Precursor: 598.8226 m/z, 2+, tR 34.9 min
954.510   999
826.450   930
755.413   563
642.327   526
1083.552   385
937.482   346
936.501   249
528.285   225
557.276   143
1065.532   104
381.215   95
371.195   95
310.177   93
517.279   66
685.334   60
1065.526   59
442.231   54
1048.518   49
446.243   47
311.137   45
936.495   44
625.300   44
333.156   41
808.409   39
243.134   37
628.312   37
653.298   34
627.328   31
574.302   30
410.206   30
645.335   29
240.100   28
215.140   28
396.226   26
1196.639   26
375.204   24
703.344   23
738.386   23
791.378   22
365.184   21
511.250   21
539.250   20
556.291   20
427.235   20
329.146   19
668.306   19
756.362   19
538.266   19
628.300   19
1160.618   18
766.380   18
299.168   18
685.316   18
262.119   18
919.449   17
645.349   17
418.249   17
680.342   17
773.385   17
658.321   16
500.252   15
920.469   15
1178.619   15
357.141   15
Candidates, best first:
* IEQALNFAYK (uncertain, 50%)
* LEQALNFAYK (uncertain, 50%)
These differ only by I and L, which have the same mass.
Measured neutral mass: 1195.631 Da
Matched peaks for the first candidate:
954.510   999 = y8
826.450   930 = y7
755.413   563 = y6
642.327   526 = y5
1083.552   385 = y9
937.482   346 = y8-NH3
936.501   249 = unknown
528.285   225 = y4
557.276   143 = unknown
1065.532   104 = y9-H2O
381.215   95 = y3
371.195   95 = b3
310.177   93 = y2
517.279   66 = unknown
685.334   60 = unknown
1065.526   59 = unknown
442.231   54 = b4
1048.518   49 = unknown
446.243   47 = int(ALNF)
311.137   45 = int(EQA-H2O)
936.495   44 = unknown
625.300   44 = y5-NH3
333.156   41 = int(NFA)
808.409   39 = unknown
243.134   37 = b2
628.312   37 = unknown
653.298   34 = unknown
627.328   31 = unknown
574.302   30 = unknown
410.206   30 = unknown
645.335   29 = unknown
240.100   28 = unknown
215.140   28 = a2
396.226   26 = unknown
1196.639   26 = prec
375.204   24 = int(LNF)
703.344   23 = unknown
738.386   23 = y6-NH3
791.378   22 = unknown
365.184   21 = unknown
511.250   21 = unknown
539.250   20 = unknown
556.291   20 = unknown
427.235   20 = int(QALN)
329.146   19 = int(EQA)
668.306   19 = unknown
756.362   19 = unknown
538.266   19 = unknown
628.300   19 = unknown
1160.618   18 = unknown
766.380   18 = unknown
299.168   18 = unknown
685.316   18 = unknown
262.119   18 = int(NF)
919.449   17 = unknown
645.349   17 = unknown
418.249   17 = unknown
680.342   17 = unknown
773.385   17 = unknown
658.321   16 = unknown
500.252   15 = unknown
920.469   15 = unknown
1178.619   15 = unknown
357.141   15 = unknown

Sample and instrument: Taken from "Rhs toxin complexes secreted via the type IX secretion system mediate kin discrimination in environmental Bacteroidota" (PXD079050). Organism of origin: Chryseobacterium nematophagum. Sample details: material: culture supernatant (secreted proteins); genotype: wild type; time: overnight culture; extract: TCA precipitation. Enzymatic digestion was performed using trypsin. The instrument in this experiment was timsTOF HT.